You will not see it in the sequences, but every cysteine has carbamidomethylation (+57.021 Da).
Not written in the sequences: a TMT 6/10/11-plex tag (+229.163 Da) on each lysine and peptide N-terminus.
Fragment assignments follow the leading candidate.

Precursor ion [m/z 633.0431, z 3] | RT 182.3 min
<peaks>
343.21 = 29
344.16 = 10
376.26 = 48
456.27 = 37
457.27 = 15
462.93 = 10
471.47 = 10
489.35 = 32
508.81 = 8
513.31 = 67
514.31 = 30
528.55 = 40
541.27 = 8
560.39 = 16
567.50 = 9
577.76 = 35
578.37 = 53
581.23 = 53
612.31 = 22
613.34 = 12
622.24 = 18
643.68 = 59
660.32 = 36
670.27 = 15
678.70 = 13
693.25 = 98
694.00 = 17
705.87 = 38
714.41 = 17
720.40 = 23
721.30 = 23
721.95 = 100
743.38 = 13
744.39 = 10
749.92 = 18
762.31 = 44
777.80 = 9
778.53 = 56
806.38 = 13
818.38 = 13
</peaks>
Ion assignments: y4 = 456.27, y5 +G = 513.31, y6 +V = 612.31, y7 +M = 743.38, y13^2 = 670.27, b8^2 = 528.55, b9^2 +V = 577.76, b10^2 +M = 643.68, b11^2 +V = 693.25, b3-NH3 = 541.27, a5 = 714.41, y3 or b1 = 343.21, y15^2 or b13^2 = 777.80, y4 isotope = 457.27, y5 isotope = 514.31
Top candidate: LTNSPTVIVMVGLPAR (probable, 90%)
Calculated mass: 1896.1069 Da; Error: +0.3 ppm; Explained intensity: 42%; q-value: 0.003; Protein match: 6-phosphofructo-2-kinase/fructose-2,6-bisphosphatase 3 (PFKFB3, Q16875); Taxon: Homo sapiens; Neutral mass: 1896.107 Da; Order not fixed by the main ion series: L1-N3, S4-I8, L13-R16

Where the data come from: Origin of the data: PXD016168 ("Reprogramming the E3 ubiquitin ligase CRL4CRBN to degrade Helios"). The origin of the sample is Homo sapiens. Sample conditions: run type: fraction series; strain: Jurkat; material: cells; health: T-cell acute lymphoblastic leukemia cell line; time: 4 hours; tmt channels: vehicle (DMSO) x3, ALV1 1 µM, ALV2 1 µM; fraction: 6. The proteins had been digested by trypsin. Tandem mass spectra were obtained on Orbitrap Fusion Lumos by means of CID fragmentation. MS2 resolution: low (0.5 m/z tolerance).